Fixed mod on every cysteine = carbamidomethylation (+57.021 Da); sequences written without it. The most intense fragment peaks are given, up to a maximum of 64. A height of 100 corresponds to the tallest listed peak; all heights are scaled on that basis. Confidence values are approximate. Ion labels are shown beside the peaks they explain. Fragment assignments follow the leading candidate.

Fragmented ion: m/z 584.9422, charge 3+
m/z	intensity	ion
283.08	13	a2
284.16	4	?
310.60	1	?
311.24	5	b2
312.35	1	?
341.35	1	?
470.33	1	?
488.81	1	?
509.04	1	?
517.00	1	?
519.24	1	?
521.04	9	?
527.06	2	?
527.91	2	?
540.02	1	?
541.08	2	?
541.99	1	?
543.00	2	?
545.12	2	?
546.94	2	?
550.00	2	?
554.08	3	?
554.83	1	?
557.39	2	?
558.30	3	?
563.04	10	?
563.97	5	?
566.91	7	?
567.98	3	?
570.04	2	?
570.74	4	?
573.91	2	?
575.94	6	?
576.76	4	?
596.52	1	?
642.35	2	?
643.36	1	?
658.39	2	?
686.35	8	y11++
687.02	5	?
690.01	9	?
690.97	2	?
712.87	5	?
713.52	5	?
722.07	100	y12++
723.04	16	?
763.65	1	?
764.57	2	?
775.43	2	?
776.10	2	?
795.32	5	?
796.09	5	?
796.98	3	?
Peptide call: YFAYQM(+15.99)KYDSVHGK
Estimated probability: 0.99
Molecular formula: C81H113N19O23S
Theoretical neutral mass: 1751.7977 Da
Error: +4.0 ppm
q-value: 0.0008
Protein: Glyceraldehyde-3-phosphate dehydrogenase, glycosomal (P22512)
Location: 45-58

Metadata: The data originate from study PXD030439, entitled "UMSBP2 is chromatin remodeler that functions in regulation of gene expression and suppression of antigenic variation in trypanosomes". The sample was obtained from Trypanosoma brucei. Recorded for this sample: material: cell lysate; treatment: affinity pull-down with TbUMSBP2 bait; extract: high-salt eluate, SDS-PAGE gel band, tryptic digest. The peptides result from digestion with trypsin. Acquisition details: instrument LTQ Orbitrap, fragmentation CID. MS2 resolution: low (0.5 m/z tolerance).